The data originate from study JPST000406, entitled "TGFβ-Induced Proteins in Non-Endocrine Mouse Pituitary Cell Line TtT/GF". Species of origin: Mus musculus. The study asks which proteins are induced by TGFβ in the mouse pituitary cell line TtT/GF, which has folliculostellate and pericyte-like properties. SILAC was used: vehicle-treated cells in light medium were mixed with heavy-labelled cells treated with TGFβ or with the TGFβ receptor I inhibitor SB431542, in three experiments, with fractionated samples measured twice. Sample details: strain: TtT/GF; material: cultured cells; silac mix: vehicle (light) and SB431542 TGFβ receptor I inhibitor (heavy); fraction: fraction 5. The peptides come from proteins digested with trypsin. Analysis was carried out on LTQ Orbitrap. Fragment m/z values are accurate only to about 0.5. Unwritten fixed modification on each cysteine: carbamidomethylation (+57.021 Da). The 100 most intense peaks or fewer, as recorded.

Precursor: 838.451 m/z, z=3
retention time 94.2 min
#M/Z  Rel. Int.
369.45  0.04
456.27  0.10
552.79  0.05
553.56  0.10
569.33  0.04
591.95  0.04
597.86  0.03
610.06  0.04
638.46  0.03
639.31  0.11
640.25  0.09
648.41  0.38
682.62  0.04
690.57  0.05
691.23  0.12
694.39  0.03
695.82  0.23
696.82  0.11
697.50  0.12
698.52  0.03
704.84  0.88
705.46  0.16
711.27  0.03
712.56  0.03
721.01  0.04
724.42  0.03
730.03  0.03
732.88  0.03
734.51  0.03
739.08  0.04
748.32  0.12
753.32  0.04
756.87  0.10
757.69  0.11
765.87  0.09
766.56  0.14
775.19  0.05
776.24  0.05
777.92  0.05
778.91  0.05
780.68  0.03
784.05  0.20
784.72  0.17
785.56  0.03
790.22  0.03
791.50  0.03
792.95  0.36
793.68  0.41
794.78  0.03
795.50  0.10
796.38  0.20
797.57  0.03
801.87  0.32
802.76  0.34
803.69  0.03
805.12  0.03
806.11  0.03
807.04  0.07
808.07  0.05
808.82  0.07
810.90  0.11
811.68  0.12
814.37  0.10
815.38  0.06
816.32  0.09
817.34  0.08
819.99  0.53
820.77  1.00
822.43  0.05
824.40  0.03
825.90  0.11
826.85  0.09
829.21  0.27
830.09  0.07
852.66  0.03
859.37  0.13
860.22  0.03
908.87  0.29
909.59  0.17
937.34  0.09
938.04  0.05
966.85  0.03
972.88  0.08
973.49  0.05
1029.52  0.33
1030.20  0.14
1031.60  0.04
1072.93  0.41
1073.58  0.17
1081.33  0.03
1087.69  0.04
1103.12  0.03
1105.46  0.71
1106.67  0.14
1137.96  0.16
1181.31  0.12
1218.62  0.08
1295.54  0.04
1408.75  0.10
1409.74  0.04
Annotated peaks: 456.27 = y4, 569.33 = y5, 697.50 = y7, 796.38 = y8, 909.59 = y9, 1105.46 = y11, 553.56 = y11(2+), 1218.62 = y12, 610.06 = y12(2+), 1081.33 = b9, 1295.54 = b11, 648.41 = b11(2+), 1408.75 = b12, 704.84 = b12(2+), 802.76 = b14(2+), 859.37 = b15(2+), 908.87 = b16(2+), 937.34 = b17(2+), 1029.52 = b19(2+), 1072.93 = b20(2+), 1137.96 = b21(2+), 1181.31 = b22(2+), 639.31 = b11-H2O(2+), 695.82 = b12-H2O(2+), 698.52 = y7 13C, 797.57 = y8 13C, 1409.74 = b12 13C
Peptide: AMESHK[Label:13C(6)]DEFTIIPVLVGALSESK[Label:13C(6)] (firm)
Theoretical neutral mass: 2512.3286 Da; Bonds covered: 12 of 22; Protein match: Protein MEMO1 (Memo1, Q91VH6); Measured neutral mass: 2512.331 Da; Order not shown by the fragments: A1-F9, T10-I11, P13-V14